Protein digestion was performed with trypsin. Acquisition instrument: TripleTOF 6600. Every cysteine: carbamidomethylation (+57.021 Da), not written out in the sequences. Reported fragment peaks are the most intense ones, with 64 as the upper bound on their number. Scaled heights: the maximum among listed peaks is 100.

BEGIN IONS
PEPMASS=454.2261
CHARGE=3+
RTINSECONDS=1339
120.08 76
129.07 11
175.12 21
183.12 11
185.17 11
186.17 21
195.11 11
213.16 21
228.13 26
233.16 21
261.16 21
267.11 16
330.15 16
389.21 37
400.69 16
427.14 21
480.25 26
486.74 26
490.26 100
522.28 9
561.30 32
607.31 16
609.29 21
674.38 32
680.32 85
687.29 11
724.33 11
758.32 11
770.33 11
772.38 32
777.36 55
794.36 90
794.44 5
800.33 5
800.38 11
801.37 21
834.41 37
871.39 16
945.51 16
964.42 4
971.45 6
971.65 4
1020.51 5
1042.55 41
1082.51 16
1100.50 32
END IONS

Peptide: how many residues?
Peptide length = 11 residues.

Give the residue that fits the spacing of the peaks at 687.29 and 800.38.
Gap of 113.09 observed, consistent with residue mass 113.08 for leucine or isoleucine (L/I).

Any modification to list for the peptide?
No, nothing to report.

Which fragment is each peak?
| m/z | ion |
|---|---|
| 175.12 | y1 +R |
| 389.21 | y3 +VD |
| 195.11 | y3^2 |
| 490.26 | y4 +T |
| 561.30 | y5 +A |
| 674.38 | y6 +L |
| 834.41 | y7 +C |
| 1100.50 | y9 +EH |
| 607.31 | y10^2 +I |
| 261.16 | b2 +FI |
| 687.29 | b5 +EHC |
| 800.38 | b6 +L |
| 400.69 | b6^2 |
| 486.74 | b8^2 +AT |
| 1082.51 | y9-18 |
| 233.16 | a2 |
| 772.38 | a6 |
| 427.14 | int. EHC |
| 120.08 | imm F |

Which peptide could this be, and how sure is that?
  FIEHCLATVDR (almost certain)

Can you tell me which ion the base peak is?
For m/z 490.26, the assignment is y4: the last 4 residues (TVDR), charge 1+.

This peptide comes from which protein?
Purple acid phosphatase (LOC101513594, A0A1S2Z6A9), residues 447 to 457.